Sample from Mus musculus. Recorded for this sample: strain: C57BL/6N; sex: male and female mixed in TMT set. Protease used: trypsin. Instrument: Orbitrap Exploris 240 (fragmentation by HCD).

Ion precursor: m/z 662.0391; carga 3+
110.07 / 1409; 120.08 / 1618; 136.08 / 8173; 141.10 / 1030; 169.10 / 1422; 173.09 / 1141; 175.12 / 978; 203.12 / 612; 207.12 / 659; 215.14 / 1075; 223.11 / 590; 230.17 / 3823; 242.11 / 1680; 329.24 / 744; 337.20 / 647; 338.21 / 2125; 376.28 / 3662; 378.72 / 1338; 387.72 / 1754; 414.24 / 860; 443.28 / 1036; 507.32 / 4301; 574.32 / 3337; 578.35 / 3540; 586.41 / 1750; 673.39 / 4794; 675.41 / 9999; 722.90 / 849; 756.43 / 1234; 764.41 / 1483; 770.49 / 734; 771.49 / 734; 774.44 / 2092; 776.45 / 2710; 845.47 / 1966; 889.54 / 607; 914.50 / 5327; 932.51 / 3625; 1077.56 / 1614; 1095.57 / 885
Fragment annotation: 136.08: immonium Y, 141.10: int(PA-CO), 169.10: int(PA), 173.09: int(TA), 215.14: int(IT), 230.17: tag ion, 329.24: b1, 338.21: y4^2, 376.28: y1, 443.28: b2, 507.32: y2, 574.32: b3, 578.35: y3, 673.39: b4, 675.41: y4, 756.43: b5-H2O, 774.44: b5, 776.45: y5, 845.47: b6, 889.54: y6, 914.50: b7-H2O, 932.51: b7, 1077.56: b8-H2O, 1095.57: b8
Putative peptide: (+229.16)-VNMVTASYITPAMK(+229.16)
P(correct): 99%
Calculated monoisotopic mass: 1983.0939 Da
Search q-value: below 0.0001
Protein match: Alpha-aminoadipic semialdehyde synthase, mitochondrial (Aass, Q99K67)
Location: 571-584
Measured neutral mass: 1983.095 Da